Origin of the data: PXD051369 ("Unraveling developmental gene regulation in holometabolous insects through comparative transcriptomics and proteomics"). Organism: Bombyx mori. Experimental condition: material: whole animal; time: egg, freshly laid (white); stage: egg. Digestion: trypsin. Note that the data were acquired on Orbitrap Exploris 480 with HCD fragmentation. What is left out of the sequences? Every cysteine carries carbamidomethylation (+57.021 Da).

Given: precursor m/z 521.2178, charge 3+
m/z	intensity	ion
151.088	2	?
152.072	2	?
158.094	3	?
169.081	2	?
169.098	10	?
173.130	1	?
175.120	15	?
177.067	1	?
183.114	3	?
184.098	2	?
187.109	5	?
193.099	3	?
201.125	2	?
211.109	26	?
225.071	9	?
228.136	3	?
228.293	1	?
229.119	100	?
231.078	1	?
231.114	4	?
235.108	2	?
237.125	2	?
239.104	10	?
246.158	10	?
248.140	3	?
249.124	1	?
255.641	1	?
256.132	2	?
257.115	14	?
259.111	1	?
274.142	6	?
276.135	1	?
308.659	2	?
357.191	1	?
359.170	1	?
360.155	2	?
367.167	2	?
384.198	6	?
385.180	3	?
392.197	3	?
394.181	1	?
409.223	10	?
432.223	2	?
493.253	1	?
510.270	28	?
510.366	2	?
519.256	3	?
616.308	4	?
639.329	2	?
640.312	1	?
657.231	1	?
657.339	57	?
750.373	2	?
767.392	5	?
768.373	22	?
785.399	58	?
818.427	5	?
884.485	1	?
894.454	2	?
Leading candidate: unassigned